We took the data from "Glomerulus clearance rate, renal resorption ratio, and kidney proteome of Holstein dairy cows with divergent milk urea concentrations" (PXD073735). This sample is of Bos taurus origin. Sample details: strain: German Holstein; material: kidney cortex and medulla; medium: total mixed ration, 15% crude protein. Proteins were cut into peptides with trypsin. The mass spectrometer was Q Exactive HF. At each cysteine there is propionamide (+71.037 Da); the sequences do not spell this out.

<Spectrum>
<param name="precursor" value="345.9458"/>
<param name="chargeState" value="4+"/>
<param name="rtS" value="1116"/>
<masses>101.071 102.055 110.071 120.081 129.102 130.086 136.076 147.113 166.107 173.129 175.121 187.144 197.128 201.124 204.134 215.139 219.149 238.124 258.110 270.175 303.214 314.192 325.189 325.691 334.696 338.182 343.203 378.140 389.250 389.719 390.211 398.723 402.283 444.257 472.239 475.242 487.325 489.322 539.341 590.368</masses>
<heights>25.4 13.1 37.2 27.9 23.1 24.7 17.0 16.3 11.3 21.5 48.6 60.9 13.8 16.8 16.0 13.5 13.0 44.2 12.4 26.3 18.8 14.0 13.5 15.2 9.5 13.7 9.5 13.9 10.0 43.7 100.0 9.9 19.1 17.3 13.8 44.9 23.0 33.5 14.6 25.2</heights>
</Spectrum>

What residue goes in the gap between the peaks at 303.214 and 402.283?
The distance between the peaks is 99.069, which fits the residue mass of valine (V), 99.068.

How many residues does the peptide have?
Length: 11 residues.

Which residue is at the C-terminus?
R, arginine.

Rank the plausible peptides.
{"LTQELQEHVKR": 0.99}

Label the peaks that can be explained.
101.071  immonium Q
102.055  immonium E
110.071  immonium H
175.121  y1
187.144  a2
197.128  b2-H2O
215.139  b2
258.110  internal-QE
270.175  y4^2
303.214  y2
325.189  b3-H2O
325.691  y5-H2O^2
334.696  y5^2
389.719  y6-H2O^2
390.211  y6-NH3^2
398.723  y6^2
402.283  y3
472.239  b4
539.341  y4

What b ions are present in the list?
b2 and b4.